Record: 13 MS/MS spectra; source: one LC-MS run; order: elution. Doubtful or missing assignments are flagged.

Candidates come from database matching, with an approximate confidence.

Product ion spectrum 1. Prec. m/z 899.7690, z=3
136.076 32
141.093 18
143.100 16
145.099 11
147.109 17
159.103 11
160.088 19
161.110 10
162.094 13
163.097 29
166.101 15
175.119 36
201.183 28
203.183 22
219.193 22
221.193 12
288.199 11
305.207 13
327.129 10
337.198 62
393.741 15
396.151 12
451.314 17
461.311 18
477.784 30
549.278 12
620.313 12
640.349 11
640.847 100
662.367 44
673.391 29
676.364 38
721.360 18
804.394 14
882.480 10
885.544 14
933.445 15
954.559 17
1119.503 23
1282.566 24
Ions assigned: Imm-Y = 136.076 | y1 = 175.119 | y2 = 288.199 | b3(2+) = 337.198 | b4(2+) = 393.741 | b1 = 461.311 | b6-H2O(2+) = 477.784 | y4 = 549.278 | y5 = 620.313 | b10(2+) = 640.847 | b3 = 673.391 | b11(2+) = 676.364 | y6 = 721.360 | y7-CH4SO = 804.394 | b5 = 885.544 | y8-CH4SO = 933.445 | b6-H2O = 954.559 | y10-CH4SO = 1119.503 | y11-CH4SO = 1282.566
Matches:
1) [iTRAQ8plex]-RPDIVSPGGN[Ammonia-loss]AYGEEM[Oxidation]TATC[Carbamidomethyl]LR | moderate, 70%

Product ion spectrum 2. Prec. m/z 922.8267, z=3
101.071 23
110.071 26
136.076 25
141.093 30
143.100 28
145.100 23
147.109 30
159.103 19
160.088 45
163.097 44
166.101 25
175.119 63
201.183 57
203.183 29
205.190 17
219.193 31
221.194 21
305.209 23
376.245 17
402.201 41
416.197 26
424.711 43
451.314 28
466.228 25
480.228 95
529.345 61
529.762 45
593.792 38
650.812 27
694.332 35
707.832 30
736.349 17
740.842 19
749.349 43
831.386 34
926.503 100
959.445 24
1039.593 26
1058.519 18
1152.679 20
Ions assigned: Imm-Q = 101.071 | Imm-H = 110.071 | Imm-Y = 136.076 | y1 = 175.119 | intact tag = 305.209 | b4(2+) = 416.197 | b5(2+) = 480.228 | y5 = 529.345 | b6(2+) = 529.762 | b7(2+) = 593.792 | b8(2+) = 650.812 | b3 = 694.332 | b9(2+) = 707.832 | b10-H2O(2+) = 749.349 | b4 = 831.386 | y10 = 926.503 | b5 = 959.445 | y11 = 1039.593 | b6 = 1058.519 | y12 = 1152.679
Matches:
1) [iTRAQ8plex]-Q[Ammonia-loss]YDHQVQNNTVILPGGADAAVIR | moderate, 70%

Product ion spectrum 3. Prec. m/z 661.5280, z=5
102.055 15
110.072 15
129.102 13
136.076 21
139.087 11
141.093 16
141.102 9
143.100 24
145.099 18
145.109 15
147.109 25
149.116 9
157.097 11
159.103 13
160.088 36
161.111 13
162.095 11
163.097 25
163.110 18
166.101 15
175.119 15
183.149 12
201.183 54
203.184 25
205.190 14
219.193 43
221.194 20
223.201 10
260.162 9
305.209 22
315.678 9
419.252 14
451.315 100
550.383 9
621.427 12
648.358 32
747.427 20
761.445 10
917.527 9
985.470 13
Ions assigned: Imm-E = 102.055 | Imm-H = 110.072 | intact tag = 305.209 | b1 = 419.252 | y1 = 451.315 | y3 = 621.427 | b3 = 648.358 | b4 = 747.427 | b6 = 917.527
Matches:
1) [iTRAQ8plex]-NTQVLGVSADDVDSHAEFC[Carbamidomethyl]DSEGLK[iTRAQ8plex] at M+2 | strong, 90%
Monoisotopic mass: 3300.6030 Da | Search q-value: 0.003

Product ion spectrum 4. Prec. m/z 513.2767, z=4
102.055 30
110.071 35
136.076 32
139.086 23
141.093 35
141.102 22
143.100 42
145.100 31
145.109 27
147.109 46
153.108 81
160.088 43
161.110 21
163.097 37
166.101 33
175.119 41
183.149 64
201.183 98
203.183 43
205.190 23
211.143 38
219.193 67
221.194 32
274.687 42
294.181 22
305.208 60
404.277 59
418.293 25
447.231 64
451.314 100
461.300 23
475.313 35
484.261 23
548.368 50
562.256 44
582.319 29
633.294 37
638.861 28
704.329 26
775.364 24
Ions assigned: Imm-E = 102.055 | y1 = 175.119 | y4 = 447.231 | y5 = 562.256 | y6 = 633.294 | y7 = 704.329 | y8 = 775.364
Matches:
1) MK[iTRAQ8plex]TPLTEAVAAADSQGR | strong, 90%
Monoisotopic mass: 2049.0831 Da

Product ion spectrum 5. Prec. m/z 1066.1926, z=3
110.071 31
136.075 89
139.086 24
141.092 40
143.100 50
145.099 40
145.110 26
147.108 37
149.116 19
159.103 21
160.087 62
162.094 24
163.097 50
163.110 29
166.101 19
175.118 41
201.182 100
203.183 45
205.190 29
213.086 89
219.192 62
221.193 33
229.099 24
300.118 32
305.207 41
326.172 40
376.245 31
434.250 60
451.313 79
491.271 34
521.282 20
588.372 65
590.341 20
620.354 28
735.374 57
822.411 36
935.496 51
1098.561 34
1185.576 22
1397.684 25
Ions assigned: Imm-H = 110.071 | Imm-Y = 136.075 | int(SPD) = 300.118 | intact tag = 305.207 | b1 = 434.250 | y1 = 451.313 | b2 = 521.282 | y2 = 588.372 | b3 = 620.354
Matches:
1) [iTRAQ8plex]-Q[Deamidated]SVNSIYSPDLATYGAEDQFDHK[iTRAQ8plex] at M+2 | weak, 55%

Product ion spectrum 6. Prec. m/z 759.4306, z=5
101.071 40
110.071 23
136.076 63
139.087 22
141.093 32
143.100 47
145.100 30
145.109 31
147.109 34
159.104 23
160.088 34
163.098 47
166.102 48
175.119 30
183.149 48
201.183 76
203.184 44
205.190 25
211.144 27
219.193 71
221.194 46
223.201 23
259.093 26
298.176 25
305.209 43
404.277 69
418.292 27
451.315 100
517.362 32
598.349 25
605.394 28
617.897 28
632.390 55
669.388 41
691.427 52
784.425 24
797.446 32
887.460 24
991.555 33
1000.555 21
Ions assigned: Imm-Q = 101.071 | Imm-Y = 136.076 | int(PIS) = 298.176 | intact tag = 305.209 | b1 = 404.277 | y1 = 451.315 | b2 = 517.362 | y2 = 598.349 | b6(2+) = 617.897 | b3 = 632.390 | y3 = 669.388 | y4 = 797.446 | b13-NH3(2+) = 991.555
Matches:
1) [iTRAQ8plex]-VLN[Deamidated]GLK[iTRAQ8plex]ETYNSLGVPISSTVQAIQAM[Oxidation]K[iTRAQ8plex] at M+2 | strong, 90%
Monoisotopic mass: 3790.1318 Da

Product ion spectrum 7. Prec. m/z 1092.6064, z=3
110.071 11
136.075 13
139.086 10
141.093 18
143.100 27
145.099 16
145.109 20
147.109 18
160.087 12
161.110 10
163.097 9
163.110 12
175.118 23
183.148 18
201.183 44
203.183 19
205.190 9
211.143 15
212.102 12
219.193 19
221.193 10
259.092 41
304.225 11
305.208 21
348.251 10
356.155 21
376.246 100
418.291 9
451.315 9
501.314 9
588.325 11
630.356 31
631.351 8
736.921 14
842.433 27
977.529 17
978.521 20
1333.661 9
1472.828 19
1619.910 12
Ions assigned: Imm-Y = 136.075 | y1 = 175.118 | a1 = 348.251 | int(NPSG) = 356.155 | b1 = 376.246 | y4 = 501.314 | b3 = 588.325 | y5 = 630.356 | y10(2+) = 736.921 | y7 = 842.433 | b6 = 978.521 | b10 = 1333.661 | y10 = 1472.828 | y11 = 1619.910
Matches:
1) [iTRAQ8plex]-APN[Deamidated]YLNPSGNPLIFPTK[iTRAQ8plex]PDEVNIR | moderate, 80%

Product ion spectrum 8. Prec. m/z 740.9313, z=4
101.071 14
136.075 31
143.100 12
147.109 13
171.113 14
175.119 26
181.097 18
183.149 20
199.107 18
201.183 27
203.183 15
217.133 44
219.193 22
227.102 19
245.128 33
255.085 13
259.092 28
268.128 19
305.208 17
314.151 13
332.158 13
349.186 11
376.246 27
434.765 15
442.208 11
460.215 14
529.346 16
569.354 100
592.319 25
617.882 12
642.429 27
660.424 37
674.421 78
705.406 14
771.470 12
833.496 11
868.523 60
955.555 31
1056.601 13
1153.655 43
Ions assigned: Imm-Q = 101.071 | int(PT-CO) = 171.113 | y1 = 175.119 | int(PT-H2O) = 181.097 | int(PT) = 199.107 | int(PF-CO) = 217.133 | int(PE) = 227.102 | int(PF) = 245.128 | int(PFS-H2O) = 314.151 | int(PFS) = 332.158 | b1 = 376.246 | y7(2+) = 434.765 | int(PFSQ) = 460.215 | y4 = 529.346 | b5(2+) = 569.354 | b3 = 592.319 | b6(2+) = 617.882 | y5 = 642.429 | b7(2+) = 674.421 | b4 = 705.406 | y6 = 771.470 | y7 = 868.523 | y8 = 955.555 | y9 = 1056.601 | y10 = 1153.655
Matches:
1) [iTRAQ8plex]-ASEIK[iTRAQ8plex]PIPFSQPTSPEILQLR at M+1 | strong, 95%
Monoisotopic mass: 2958.7004 Da | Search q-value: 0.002

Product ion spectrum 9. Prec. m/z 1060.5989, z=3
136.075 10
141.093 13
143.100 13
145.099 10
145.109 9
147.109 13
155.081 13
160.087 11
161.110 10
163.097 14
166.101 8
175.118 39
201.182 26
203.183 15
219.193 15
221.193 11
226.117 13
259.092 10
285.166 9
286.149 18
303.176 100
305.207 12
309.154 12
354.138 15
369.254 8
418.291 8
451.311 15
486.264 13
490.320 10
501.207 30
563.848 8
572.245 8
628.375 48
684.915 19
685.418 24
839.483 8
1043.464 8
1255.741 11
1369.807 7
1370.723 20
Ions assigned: y1 = 175.118 | int(PGA) = 226.117 | b1(2+) = 369.254 | y4 = 486.264 | b3(2+) = 490.320 | b4(2+) = 563.848 | b5(2+) = 628.375 | b6(2+) = 684.915 | b6(2+)+i = 685.418 | b10-NH3(2+) = 839.483 | b5 = 1255.741 | y13 = 1370.723
Matches:
1) [iTRAQ8plex]-K[iTRAQ8plex]IEFELPGATLPSSLTGQTIPVN[Deamidated]R at M+2 | moderate, 65%

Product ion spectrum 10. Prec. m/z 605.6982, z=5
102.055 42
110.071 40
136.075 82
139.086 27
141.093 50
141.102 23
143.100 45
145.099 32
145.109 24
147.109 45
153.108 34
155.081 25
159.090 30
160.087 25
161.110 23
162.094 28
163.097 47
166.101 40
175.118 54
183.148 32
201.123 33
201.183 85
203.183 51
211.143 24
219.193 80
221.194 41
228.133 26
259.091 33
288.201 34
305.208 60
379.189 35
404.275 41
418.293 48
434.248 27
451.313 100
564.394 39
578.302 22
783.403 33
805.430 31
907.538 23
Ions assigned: Imm-E = 102.055 | Imm-H = 110.071 | y1 = 175.118 | y2 = 288.201 | intact tag = 305.208 | b1 = 434.248 | b3 = 578.302 | y7 = 783.403 | b5 = 805.430
Matches:
1) [iTRAQ8plex]-EGSLNLDFADDIIDSAC[Carbamidomethyl]VTHAGEIR at M+2 | moderate, 65%

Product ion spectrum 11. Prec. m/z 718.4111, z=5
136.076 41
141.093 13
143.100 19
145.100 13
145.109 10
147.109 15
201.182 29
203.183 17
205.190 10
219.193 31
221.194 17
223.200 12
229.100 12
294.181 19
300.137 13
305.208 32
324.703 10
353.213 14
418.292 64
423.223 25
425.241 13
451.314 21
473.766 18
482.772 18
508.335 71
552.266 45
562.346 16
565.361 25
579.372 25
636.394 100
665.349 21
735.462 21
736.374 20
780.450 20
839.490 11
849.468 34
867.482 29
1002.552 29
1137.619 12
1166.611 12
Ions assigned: Imm-Y = 136.076 | y1 = 451.314 | a3 = 562.346 | y2 = 579.372
Matches:
1) [iTRAQ8plex]-VADEDK[iTRAQ8plex]EIFGK[iTRAQ8plex]SEIEYEIQK[iTRAQ8plex] at M+1 | weak, 55%
2) [iTRAQ8plex]-FTLNIRGDVQEVK[iTRAQ8plex]TAMAAGIEAVNK[iTRAQ8plex] | very weak, 15%
The fragments do not clearly separate these candidates.

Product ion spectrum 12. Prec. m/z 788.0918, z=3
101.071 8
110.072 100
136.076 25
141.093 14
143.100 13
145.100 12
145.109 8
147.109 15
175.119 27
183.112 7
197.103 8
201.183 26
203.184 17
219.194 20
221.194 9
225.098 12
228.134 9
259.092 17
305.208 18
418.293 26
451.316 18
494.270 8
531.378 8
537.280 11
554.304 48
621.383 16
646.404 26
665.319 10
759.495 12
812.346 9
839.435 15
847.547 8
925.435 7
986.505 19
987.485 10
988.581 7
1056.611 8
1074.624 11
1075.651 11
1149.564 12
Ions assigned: Imm-H = 110.072 | y1 = 175.119 | intact tag = 305.208 | y5 = 621.383 | b3 = 665.319 | b4 = 812.346 | y7 = 847.547 | b5 = 925.435
Matches:
1) [iTRAQ8plex]-MNDM[Oxidation]LIN[Deamidated]DFVIIPLVHR at M+1 | weak, 40%
2) [iTRAQ8plex]-MNDM[Oxidation]LINDFVIIPLVHR at M+2 | very weak, 15%
The 1 Da shift has two readings: isotope or deamidation.

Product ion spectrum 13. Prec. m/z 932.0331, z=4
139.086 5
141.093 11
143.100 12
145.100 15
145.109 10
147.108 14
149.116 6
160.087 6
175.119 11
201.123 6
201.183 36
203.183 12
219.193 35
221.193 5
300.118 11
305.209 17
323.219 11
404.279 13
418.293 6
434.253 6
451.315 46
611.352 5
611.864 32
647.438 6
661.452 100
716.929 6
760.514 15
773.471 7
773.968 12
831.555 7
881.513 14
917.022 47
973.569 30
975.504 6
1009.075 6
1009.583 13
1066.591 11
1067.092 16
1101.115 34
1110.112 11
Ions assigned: int(SI) = 201.123 | intact tag = 305.209 | b1 = 404.279 | y1 = 451.315 | b6(2+) = 611.864 | y3 = 661.452 | b8(2+) = 716.929 | y4 = 760.514 | b9(2+) = 773.471 | b9(2+)+i = 773.968 | y5 = 831.555 | b11(2+) = 881.513 | b12(2+) = 917.022 | b13(2+) = 973.569 | b14(2+) = 1009.075 | b14(2+)+i = 1009.583 | b15(2+) = 1066.591 | b15(2+)+i = 1067.092 | b16-H2O(2+) = 1101.115 | b16(2+) = 1110.112
Matches:
1) [iTRAQ8plex]-VGEEAK[iTRAQ8plex]PLLTDAIADSILSETMAVPLK[iTRAQ8plex] at M+1 | very strong, 99%
Monoisotopic mass: 3723.1148 Da | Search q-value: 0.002

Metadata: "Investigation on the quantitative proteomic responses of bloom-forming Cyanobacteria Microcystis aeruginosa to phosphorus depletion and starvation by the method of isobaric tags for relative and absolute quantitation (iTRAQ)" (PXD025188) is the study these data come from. The sample originates from Microcystis aeruginosa. Digestion was done with trypsin. Instrument and fragmentation method: Q Exactive HF, HCD.